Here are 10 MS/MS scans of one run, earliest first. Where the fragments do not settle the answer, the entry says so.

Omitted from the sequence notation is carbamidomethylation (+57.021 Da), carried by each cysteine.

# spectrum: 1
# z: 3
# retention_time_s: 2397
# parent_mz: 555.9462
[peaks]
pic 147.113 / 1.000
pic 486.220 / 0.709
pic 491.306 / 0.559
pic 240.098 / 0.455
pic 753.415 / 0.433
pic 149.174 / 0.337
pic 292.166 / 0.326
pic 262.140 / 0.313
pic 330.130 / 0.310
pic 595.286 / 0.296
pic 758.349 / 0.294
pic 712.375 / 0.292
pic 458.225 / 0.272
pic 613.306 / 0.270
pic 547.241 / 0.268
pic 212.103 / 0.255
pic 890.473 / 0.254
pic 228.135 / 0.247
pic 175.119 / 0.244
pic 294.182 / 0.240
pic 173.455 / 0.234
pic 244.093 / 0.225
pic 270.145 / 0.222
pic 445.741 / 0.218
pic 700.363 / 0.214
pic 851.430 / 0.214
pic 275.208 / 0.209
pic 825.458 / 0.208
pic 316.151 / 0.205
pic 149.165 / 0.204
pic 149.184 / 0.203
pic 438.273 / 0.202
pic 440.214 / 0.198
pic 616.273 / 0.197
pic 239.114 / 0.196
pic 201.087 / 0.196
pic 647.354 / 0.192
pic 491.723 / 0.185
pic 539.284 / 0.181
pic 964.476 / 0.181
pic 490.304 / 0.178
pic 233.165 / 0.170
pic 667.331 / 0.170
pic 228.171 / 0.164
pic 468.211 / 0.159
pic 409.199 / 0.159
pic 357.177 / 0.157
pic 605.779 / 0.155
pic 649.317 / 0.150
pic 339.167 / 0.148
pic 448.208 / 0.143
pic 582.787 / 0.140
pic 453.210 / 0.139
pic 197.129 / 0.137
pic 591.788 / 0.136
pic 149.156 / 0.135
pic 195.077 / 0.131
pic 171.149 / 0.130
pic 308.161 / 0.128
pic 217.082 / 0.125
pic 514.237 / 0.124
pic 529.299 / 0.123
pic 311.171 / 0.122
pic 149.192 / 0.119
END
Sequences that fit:
1. QQLNEYHSEVYKK [0.99]
Annotated peaks:
y1: 147.113
b2-H2O: 239.114
b2-NH3: 240.098
y2: 275.208
internal SEV: 316.151
internal LNE-H2O: 339.167
internal LNE: 357.177
y3: 438.273
y7^2: 445.741
b7-H2O^2: 448.208
internal HSEV: 453.210
b8-H2O^2: 491.723
y9-H2O^2: 582.787
y9^2: 591.788
b5-H2O: 595.286
b10-H2O^2: 605.779
y6: 753.415
b6-H2O: 758.349
y7: 890.473

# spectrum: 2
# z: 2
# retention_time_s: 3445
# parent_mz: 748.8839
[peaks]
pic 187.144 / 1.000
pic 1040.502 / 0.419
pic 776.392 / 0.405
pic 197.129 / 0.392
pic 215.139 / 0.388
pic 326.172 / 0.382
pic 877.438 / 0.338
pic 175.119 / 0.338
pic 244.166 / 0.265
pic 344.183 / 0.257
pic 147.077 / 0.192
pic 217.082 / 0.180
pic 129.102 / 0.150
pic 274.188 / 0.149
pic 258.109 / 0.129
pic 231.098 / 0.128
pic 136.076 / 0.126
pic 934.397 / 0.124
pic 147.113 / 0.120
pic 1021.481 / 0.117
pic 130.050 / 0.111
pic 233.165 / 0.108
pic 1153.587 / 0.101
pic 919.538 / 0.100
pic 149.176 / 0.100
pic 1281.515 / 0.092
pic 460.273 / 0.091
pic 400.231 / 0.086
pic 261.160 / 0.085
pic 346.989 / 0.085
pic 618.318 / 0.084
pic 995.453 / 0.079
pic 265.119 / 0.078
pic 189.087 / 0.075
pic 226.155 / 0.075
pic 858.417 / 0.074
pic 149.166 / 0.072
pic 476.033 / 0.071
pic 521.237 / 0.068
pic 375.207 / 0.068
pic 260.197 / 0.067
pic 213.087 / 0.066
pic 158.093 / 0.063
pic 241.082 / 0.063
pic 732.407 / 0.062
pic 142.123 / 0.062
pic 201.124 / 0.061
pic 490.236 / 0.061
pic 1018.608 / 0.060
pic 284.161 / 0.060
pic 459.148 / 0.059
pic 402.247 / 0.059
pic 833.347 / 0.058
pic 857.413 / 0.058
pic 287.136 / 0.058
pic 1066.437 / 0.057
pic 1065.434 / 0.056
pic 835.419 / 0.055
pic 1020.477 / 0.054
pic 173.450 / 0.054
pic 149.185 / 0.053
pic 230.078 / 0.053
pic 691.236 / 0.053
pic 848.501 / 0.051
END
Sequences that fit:
1. TIEYLCETNIIK [0.85]
2. anything else [0.15]
Annotated peaks:
y1-H2O: 129.102
imm Y: 136.076
y1: 147.113
a2: 187.144
b2-H2O: 197.129
b2: 215.139
y2: 260.197
b3-H2O: 326.172
b3: 344.183
y7: 877.438
y9: 1153.587

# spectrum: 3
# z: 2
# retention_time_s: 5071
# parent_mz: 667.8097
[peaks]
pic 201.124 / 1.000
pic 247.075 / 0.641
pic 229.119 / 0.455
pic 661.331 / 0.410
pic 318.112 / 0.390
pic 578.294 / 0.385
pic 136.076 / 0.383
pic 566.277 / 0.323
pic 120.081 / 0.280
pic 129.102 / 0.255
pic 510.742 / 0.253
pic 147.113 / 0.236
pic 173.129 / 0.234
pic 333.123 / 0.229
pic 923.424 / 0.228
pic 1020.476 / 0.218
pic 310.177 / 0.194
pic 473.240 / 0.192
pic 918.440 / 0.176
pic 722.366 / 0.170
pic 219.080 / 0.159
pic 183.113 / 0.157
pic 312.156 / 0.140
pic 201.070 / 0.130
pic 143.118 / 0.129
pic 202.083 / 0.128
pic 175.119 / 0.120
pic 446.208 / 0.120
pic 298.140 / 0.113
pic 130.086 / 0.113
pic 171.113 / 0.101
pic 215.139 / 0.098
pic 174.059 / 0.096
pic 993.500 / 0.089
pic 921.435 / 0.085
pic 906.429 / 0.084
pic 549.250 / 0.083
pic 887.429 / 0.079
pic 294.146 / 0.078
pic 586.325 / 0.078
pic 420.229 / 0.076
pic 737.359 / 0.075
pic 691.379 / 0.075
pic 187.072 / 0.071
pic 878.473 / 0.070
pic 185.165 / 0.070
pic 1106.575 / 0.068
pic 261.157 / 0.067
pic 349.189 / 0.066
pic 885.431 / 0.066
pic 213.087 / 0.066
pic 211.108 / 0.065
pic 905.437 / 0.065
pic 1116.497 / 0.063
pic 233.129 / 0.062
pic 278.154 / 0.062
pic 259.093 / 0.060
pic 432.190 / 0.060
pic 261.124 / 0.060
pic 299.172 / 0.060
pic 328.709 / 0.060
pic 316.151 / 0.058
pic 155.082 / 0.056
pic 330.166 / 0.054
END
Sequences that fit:
1. MDAVSNMLYYK [0.99]
Annotated peaks:
y1-H2O: 129.102
y1-NH3: 130.086
imm Y: 136.076
y1: 147.113
a2: 219.080
b2: 247.075
y2: 310.177
b3: 318.112
internal SNM: 333.123
internal VSNM: 432.190
internal SNML: 446.208
y3: 473.240
y4: 586.325
y7: 918.440
Probably co-isolated: LREFDPENDYGVPYMR/3 at m/z 667.64, with y1 175.119, y4 566.277, b5 661.331, y6 722.366, y7 885.431, b7 887.429, b9 1116.497

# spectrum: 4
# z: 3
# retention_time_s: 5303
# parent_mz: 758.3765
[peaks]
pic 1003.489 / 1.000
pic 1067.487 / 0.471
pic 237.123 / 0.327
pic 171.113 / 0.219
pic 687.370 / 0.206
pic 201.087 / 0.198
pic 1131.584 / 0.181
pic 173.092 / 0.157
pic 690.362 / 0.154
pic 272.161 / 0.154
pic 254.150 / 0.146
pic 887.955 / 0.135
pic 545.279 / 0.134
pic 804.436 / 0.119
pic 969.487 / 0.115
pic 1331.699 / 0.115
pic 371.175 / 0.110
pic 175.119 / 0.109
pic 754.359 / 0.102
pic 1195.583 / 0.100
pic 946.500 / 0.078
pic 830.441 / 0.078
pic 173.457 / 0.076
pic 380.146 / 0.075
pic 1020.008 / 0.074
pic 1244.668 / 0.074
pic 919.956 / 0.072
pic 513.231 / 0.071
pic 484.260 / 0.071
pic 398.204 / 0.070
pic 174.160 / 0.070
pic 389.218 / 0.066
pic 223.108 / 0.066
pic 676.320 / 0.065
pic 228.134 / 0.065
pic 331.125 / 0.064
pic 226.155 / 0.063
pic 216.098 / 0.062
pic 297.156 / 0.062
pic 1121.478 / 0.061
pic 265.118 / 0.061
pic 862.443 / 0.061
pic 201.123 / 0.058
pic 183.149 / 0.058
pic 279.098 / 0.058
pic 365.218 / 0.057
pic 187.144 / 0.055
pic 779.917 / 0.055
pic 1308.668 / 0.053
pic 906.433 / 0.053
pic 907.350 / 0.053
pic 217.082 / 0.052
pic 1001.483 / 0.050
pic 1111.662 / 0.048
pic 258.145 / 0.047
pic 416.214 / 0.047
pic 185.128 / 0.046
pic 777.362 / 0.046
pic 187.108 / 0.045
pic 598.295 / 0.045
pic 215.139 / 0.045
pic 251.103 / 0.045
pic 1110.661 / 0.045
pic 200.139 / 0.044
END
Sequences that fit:
1. GLTYDTGGLSLKPTDSM[+15.9949]LTMR [0.50]
2. GLTYDTGGLSLKPTDSMLTM[+15.9949]R [0.40]
These differ only in where the modification sits.
Annotated peaks (first sequence):
b2: 171.113
y1: 175.119
internal TGG: 216.098
internal GGL: 228.134
b3-H2O: 254.150
internal GLS: 258.145
b3: 272.161
internal DTGG: 331.125
internal TYD: 380.146
y10^2: 598.295
y6-CH4SO: 690.362
y6: 754.359
y16-CH4SO^2: 830.441
y16^2: 862.443
y17-CH4SO^2: 887.955
y8-CH4SO: 906.433
y17^2: 919.956
y18-CH4SO^2: 969.487
y18^2: 1001.483
y9-CH4SO: 1003.489
y9: 1067.487
y10-CH4SO: 1131.584
y10: 1195.583
y11-CH4SO: 1244.668
y11: 1308.668
y12-CH4SO: 1331.699

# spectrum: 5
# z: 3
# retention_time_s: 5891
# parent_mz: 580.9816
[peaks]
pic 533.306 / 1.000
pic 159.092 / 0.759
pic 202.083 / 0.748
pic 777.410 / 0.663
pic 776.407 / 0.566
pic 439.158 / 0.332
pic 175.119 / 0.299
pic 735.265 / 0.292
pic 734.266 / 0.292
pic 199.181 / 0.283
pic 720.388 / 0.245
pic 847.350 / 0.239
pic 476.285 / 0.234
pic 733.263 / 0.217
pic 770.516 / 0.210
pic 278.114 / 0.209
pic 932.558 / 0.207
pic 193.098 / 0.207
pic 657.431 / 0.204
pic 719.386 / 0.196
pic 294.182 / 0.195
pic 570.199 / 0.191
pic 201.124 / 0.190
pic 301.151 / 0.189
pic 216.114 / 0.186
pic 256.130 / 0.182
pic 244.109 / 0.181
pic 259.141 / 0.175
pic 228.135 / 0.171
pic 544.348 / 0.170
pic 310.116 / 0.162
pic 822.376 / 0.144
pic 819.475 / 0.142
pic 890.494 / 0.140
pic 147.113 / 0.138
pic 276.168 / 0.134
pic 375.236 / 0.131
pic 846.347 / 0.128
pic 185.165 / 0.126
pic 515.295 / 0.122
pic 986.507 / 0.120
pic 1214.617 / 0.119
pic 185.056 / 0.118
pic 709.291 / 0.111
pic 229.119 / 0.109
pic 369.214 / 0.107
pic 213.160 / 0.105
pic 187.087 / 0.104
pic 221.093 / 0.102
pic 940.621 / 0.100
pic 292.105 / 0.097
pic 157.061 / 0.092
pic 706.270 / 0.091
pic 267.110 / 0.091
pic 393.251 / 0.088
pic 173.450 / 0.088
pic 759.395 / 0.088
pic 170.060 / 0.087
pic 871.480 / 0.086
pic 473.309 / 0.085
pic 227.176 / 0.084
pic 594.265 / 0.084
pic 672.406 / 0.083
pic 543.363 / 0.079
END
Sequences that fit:
1. SNVLIDLDNNHIVFK [0.90]
Annotated peaks:
y1: 147.113
b2-NH3: 185.056
b2: 202.083
y2: 294.182
b3: 301.151
y3: 393.251
y7: 871.480
y8: 986.507
y10: 1214.617
Probably co-isolated: GYGLLIAGGIVK/2 at m/z 580.86, with b2 221.093, b3 278.114, y5 473.309, y6 544.348, y7 657.431, y8 770.516, y10 940.621

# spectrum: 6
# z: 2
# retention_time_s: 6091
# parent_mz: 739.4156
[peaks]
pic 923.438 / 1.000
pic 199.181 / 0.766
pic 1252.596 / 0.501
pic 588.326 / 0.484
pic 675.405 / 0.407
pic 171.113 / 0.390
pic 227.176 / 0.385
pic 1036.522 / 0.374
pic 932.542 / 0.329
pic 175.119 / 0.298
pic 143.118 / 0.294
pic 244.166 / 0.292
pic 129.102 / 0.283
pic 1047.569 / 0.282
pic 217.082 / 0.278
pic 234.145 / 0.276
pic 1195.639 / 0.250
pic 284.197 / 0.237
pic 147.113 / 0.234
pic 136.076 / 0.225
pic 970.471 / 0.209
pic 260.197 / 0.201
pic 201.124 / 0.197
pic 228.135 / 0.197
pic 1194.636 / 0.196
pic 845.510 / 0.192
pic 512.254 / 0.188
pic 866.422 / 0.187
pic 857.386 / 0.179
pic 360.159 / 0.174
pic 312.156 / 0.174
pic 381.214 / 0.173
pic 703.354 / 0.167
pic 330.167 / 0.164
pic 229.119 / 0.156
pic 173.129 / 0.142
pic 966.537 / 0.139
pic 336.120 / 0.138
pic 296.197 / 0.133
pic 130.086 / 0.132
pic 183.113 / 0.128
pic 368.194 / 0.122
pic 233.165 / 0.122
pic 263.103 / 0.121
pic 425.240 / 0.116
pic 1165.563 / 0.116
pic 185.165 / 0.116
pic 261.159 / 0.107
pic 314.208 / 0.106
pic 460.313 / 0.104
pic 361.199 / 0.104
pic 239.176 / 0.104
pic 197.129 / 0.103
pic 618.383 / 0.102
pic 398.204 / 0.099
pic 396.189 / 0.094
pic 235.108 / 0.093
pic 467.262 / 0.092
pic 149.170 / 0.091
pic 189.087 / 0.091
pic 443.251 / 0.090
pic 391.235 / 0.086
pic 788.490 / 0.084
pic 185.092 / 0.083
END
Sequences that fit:
1. IGIFDSGLGGTTVLK [0.99]
Annotated peaks:
y1-H2O: 129.102
y1-NH3: 130.086
a2: 143.118
y1: 147.113
b2: 171.113
internal GLG: 228.135
y2: 260.197
b3: 284.197
y4: 460.313
y6: 618.383
y7: 675.405
y8: 788.490
y9: 845.510
y10: 932.542
y11: 1047.569
y12: 1194.636
y12+i: 1195.639
Probably co-isolated: LLSEIGYDNLWR/2 at m/z 739.89, with y1 175.119, b2 227.176, b3 314.208, y2 361.199, b4 443.251, y4 588.326, y5 703.354, y6 866.422, y7 923.438, y8 1036.522, y9 1165.563, y10 1252.596

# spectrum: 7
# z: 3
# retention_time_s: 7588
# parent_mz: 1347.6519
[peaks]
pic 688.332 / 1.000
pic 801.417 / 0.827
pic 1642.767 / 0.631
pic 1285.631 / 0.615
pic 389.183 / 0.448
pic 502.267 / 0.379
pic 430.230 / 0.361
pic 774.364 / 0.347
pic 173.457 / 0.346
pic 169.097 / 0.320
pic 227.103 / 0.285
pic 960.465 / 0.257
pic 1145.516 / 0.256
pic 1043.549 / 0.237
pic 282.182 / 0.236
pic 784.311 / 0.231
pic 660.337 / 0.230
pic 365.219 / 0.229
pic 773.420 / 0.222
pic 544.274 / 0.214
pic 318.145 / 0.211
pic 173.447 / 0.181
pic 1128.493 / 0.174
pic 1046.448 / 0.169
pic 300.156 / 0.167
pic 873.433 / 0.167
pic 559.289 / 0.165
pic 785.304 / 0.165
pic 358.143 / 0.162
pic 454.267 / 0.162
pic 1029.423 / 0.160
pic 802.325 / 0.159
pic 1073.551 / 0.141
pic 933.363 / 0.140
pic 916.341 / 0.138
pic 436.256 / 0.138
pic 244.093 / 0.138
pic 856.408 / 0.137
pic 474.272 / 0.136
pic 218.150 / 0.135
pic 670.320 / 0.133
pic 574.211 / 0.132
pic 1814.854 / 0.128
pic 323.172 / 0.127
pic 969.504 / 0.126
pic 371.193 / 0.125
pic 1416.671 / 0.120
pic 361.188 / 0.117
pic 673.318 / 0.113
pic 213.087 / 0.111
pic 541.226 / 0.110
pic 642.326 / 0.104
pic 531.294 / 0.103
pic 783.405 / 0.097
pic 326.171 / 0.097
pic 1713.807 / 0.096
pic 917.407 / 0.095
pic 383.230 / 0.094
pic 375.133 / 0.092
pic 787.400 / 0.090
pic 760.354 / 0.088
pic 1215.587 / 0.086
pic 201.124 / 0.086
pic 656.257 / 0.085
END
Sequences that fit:
1. EVSNENEMLVPGYALGEIPAITAPEMPDLSVTENPDAK [0.90]
Annotated peaks:
a2: 201.124
y2: 218.150
internal IPA: 282.182
internal LGE: 300.156
internal PGY: 318.145
internal PDL: 326.171
internal PEM: 358.143
internal ALGE: 371.193
internal NEM: 375.133
internal PAIT: 383.230
internal PGYA: 389.183
y4: 430.230
internal PAITA: 454.267
internal PGYAL: 502.267
b5-H2O: 541.226
y5: 544.274
internal PGYALG: 559.289
b6-NH3: 656.257
y6: 673.318
y7: 774.364
b7-H2O: 784.311
b7-NH3: 785.304
b7: 802.325
y8-NH3: 856.408
y8: 873.433
b8-NH3: 916.341
b8: 933.363
y9: 960.465
b9-NH3: 1029.423
b9: 1046.448
y10: 1073.551
b10-NH3: 1128.493
b10: 1145.516
y12: 1285.631
y13: 1416.671
y15: 1642.767
y16: 1713.807
y17: 1814.854

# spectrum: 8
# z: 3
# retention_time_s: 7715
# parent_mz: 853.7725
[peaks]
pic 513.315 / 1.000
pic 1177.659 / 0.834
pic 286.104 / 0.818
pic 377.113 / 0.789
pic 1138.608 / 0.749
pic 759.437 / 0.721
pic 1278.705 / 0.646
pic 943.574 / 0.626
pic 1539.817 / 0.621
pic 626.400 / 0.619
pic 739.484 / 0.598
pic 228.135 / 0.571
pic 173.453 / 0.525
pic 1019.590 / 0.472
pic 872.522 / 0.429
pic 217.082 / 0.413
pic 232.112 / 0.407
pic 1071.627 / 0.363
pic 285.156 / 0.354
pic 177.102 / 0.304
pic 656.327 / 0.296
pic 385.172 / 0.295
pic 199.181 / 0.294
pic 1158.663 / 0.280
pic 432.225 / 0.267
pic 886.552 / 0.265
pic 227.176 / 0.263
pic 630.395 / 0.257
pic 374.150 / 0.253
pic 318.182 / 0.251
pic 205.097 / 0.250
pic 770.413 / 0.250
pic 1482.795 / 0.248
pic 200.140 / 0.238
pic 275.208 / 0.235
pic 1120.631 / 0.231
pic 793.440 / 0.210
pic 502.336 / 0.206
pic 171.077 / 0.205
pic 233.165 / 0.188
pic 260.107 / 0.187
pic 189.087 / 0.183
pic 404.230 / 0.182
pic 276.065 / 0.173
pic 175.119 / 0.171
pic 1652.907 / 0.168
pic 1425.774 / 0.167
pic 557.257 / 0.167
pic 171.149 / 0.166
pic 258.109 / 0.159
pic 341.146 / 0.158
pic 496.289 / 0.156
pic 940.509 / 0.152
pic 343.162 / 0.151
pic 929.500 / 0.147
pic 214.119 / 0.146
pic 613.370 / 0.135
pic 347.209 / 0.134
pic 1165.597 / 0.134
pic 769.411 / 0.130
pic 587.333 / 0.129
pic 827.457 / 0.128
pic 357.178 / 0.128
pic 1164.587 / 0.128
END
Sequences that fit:
1. TDCVNLGFLGGFTGTFIEQNLKK [0.99]
Annotated peaks:
a2: 189.087
b2: 217.082
internal LGG: 228.135
y2: 275.208
internal NLG: 285.156
internal LGF: 318.182
internal CVN: 374.150
b3: 377.113
internal NLGF: 432.225
y4: 502.336
y5-NH3: 613.370
y5: 630.395
y6: 759.437
y14^2: 770.413
y7: 872.522
y8: 1019.590
y9: 1120.631
y10: 1177.659
y11: 1278.705
y12: 1425.774
y13: 1482.795
y14: 1539.817
y15: 1652.907

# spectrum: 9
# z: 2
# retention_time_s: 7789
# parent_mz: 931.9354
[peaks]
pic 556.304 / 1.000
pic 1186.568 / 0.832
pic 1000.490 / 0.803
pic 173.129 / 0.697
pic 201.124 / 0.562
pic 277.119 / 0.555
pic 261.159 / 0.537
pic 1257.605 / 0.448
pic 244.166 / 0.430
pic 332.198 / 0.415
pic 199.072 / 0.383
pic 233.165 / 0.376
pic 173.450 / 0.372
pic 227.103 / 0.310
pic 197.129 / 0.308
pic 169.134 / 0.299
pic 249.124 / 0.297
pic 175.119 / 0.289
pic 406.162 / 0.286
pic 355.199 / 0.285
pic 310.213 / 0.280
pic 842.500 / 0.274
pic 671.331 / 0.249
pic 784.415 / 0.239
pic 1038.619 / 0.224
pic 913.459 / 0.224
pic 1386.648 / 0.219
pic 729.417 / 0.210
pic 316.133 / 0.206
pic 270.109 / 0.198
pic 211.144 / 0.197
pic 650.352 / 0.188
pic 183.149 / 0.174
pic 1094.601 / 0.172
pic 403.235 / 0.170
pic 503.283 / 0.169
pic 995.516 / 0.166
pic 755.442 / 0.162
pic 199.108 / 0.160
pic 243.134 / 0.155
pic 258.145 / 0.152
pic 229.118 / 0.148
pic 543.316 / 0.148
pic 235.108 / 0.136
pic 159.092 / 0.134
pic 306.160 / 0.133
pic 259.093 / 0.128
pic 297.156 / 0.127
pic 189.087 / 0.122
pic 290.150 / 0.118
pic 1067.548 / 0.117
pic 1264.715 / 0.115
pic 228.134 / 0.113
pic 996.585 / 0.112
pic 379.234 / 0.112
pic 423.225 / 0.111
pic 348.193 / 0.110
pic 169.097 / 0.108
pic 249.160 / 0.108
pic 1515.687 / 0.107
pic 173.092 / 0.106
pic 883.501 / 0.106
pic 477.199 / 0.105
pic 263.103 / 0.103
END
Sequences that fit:
1. TVFEEAWSEIDHIMR [0.90]
Annotated peaks:
imm W: 159.092
a2: 173.129
y1: 175.119
b2: 201.124
y2: 306.160
b3: 348.193
internal FEE: 406.162
internal FEEA: 477.199
y4: 556.304
y5: 671.331
y6: 784.415
y7: 913.459
y8: 1000.490
y9: 1186.568
y10: 1257.605
y11: 1386.648
y12: 1515.687

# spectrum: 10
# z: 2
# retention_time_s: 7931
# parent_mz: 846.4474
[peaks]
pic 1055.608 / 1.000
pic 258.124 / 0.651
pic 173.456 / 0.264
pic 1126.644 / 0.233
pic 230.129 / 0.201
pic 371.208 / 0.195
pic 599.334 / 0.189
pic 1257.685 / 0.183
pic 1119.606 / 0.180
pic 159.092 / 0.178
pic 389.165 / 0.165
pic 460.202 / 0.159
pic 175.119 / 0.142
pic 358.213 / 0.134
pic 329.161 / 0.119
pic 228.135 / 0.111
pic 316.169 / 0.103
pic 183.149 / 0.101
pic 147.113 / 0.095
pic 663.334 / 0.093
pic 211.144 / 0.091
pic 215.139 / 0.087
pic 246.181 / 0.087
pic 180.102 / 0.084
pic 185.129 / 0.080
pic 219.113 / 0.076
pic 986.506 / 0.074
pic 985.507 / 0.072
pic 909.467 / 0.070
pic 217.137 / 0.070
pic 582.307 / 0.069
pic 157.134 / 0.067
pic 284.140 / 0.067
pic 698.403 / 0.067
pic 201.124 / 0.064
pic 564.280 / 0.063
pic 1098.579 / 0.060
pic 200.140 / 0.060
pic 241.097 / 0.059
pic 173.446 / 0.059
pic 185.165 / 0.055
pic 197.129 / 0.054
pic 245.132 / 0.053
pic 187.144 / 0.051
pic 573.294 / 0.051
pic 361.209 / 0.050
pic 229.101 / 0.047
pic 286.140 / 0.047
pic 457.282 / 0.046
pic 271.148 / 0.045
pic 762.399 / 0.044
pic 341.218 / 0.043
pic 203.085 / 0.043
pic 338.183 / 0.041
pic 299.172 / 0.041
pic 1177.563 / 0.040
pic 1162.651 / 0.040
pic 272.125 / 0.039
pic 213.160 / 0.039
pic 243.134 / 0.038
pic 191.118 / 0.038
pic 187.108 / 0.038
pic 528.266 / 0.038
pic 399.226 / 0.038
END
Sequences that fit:
1. WAIMAPIFVPM[+15.9949]LMR [0.60]
2. WAIMAPIFVPMLM[+15.9949]R [0.40]
These differ only in where the modification sits.
Annotated peaks (first sequence):
imm W: 159.092
y1: 175.119
a2: 230.129
b2: 258.124
internal AIM: 316.169
internal PIF: 358.213
b3: 371.208
internal PIFV: 457.282
y5-CH4SO: 599.334
y5: 663.334
y6-CH4SO: 698.403
y6: 762.399
y7: 909.467
y9-CH4SO: 1055.608
y9: 1119.606
y10-CH4SO: 1126.644
y11-CH4SO: 1257.685

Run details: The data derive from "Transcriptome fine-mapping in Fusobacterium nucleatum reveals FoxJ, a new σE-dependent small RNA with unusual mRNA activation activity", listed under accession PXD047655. Sample: Fusobacterium nucleatum subsp. nucleatum ATCC 23726. Recorded for this sample: strain: ATCC 23726; material: cells; genome: NZ_CP028109.1. Proteolysis: trypsin. Recorded with HCD fragmentation (instrument: Orbitrap Fusion).